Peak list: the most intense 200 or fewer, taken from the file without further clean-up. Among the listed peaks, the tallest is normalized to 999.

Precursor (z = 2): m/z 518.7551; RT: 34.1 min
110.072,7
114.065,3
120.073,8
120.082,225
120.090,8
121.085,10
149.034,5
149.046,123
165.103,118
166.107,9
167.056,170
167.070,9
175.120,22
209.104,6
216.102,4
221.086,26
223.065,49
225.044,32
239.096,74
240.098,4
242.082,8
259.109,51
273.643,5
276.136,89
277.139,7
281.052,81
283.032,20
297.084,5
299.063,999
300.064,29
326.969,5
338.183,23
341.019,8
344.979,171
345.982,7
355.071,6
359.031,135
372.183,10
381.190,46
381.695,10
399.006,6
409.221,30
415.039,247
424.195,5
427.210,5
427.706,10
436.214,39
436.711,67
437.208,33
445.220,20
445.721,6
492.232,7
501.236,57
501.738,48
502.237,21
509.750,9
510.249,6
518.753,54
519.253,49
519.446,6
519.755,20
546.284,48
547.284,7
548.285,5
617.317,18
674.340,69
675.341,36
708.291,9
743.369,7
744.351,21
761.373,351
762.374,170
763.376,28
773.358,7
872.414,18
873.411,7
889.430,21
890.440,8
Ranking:
1. FQSGAHAYR	99%
Elemental formula: C46H65N15O13
Monoisotopic mass: 1035.4886 Da
Bonds covered: 8 of 8
Protein match: Sialidase-2 (NEU2, Q9Y3R4)
Residues: 13-21
Taxon: Homo sapiens
Observed mass: 1035.496 Da
Ions assigned:
175.12	y1
338.18	y2
409.22	y3
546.28	y4
273.64	y4++
617.32	y5
674.34	y6
761.37	y7
381.19	y7++
889.43	y8
445.22	y8++
276.14	b2
744.35	y7-NH3
372.18	y7-H2O++
436.21	y8-H2O++
436.71	y8-NH3++
259.11	b2-NH3
509.75	precursor-H2O++
518.75	precursor++
110.07	Imm-H
120.08	Imm-F
121.09	Imm-F iso1
277.14	b2 iso1
381.70	y7++ iso1
437.21	y8-NH3++ iso1
445.72	y8++ iso1
510.25	precursor-H2O++ iso1
519.25	precursor++ iso1
519.76	precursor++ iso2
547.28	y4 iso1
548.29	y4 iso2
675.34	y6 iso1
762.37	y7 iso1
763.38	y7 iso2
890.44	y8 iso1

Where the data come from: Sample origin: Homo sapiens. Note that fragmentation was by HCD.